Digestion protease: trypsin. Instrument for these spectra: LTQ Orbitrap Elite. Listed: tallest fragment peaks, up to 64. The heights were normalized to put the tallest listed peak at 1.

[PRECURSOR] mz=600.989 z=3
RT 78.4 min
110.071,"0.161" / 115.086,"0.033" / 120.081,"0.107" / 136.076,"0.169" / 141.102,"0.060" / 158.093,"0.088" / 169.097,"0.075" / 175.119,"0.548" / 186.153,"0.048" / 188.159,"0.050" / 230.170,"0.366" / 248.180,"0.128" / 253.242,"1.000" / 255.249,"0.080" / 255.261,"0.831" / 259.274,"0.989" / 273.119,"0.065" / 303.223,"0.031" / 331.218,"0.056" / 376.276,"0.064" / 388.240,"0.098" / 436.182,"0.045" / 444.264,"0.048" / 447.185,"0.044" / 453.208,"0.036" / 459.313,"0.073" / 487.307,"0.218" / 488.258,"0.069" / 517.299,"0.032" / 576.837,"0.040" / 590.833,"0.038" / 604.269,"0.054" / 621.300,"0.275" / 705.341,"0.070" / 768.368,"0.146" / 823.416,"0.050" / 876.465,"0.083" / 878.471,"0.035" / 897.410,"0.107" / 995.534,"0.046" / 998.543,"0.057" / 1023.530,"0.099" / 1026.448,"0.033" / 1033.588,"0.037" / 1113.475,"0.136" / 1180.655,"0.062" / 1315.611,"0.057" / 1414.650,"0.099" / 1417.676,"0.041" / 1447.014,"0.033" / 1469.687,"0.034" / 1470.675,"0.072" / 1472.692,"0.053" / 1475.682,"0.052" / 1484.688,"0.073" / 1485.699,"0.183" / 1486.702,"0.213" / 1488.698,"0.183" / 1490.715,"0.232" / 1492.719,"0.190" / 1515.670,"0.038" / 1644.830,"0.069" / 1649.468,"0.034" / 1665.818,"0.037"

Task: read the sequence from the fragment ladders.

Neutral mass 1799.945 Da (precursor m/z 600.989, 3+).

y series, reading in from the C-terminus, initial value water plus a proton (19.018):
y1 175.119: +156.101 = R
y3 453.208: +278.089 = possibly D + Y, or F + M, or M + M(+15.99)
y5 621.300: +168.092 = possibly A + P
y6 768.368: +147.068 = F
y7 897.410: +129.042 = E
y8 1026.448: +129.038 = E
y9 1113.475: +87.027 = S
Spacing between the final y ion and MH+: 687.48 = possibly K(+229.16) + T, after taking off the terminal +229.16

b series from the N-terminal end, starting value H+ (1.007):
b1 331.218: +330.211 = T with the terminal +229.16
b 1033.588: +702.370 = an open gap
b 1180.655: +147.067 = F

Joining the ladders at b 331.218 and y 1113.475: 357.27 = K(+229.16)

Reading, N- to C-terminus: [TMT6plex]-TK[TMT6plex]SEEF[168.092 Da][278.089 Da]R (unresolved stretches are given as masses).

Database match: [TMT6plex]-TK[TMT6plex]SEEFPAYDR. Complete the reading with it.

168.092: PA, 168.090 by calculation
278.089: YD, 278.090 by calculation
Calculated mass 1799.946 Da; observed 1799.945 Da.

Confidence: 0.99
Fragment ions: imm. F 120.081, imm. Y 136.076, y1-NH3 158.093, y1 175.119, tag ion 230.170, y2-NH3 273.119, a1 303.223, b1 331.218, y3-NH3 436.182, b4-NH3 2+ 444.264, internal-PAYD 447.185, y3 453.208, b5 2+ 517.299, b6 2+ 590.833, y5-NH3 604.269, y5 621.300, y6 768.368, y7 897.410, y8 1026.448, b5 1033.588, y9 1113.475, b6 1180.655